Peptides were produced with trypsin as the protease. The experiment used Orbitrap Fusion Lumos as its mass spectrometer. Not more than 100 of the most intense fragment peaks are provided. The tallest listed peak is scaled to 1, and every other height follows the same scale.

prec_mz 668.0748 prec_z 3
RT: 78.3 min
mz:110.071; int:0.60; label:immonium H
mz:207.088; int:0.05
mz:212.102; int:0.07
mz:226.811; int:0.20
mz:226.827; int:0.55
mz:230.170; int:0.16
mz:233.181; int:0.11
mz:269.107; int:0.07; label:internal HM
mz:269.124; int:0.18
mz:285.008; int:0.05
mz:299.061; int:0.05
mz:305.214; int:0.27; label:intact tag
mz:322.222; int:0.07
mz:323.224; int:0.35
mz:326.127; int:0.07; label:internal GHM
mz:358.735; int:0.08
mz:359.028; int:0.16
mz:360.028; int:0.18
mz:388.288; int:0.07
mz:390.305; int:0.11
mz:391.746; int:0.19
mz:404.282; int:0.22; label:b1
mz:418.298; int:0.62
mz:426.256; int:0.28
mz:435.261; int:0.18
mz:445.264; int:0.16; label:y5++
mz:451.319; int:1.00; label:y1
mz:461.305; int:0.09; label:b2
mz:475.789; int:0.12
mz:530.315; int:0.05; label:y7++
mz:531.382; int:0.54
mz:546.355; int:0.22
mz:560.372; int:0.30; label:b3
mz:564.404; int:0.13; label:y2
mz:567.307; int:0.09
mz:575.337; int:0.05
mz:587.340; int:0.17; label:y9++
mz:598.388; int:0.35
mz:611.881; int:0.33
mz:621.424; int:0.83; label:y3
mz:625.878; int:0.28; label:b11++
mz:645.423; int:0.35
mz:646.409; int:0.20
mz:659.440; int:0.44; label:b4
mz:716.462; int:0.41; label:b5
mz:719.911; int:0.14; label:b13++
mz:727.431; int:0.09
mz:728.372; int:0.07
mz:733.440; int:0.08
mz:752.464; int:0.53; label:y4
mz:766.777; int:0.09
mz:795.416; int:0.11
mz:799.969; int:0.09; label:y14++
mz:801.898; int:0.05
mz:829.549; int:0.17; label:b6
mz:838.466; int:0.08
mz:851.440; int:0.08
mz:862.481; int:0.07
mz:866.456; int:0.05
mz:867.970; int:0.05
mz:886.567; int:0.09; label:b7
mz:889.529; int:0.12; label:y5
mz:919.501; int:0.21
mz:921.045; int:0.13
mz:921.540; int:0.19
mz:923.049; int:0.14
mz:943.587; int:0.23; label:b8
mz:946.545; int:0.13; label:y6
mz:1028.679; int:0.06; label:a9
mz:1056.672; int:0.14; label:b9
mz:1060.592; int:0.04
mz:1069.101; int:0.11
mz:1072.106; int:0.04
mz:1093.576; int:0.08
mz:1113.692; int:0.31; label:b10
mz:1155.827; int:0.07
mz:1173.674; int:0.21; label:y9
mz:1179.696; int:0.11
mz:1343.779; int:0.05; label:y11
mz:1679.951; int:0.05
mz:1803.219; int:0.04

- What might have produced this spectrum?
  [+304.2071]-VGVVGIGGLGHMGIK[+304.2071] [99%]

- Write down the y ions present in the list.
  y1, y2, y3, y4, y5, y6, y7, y9, y11 and y14.

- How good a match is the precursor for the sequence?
  With a calculated m/z of 668.0758, the error comes to -1.4 ppm.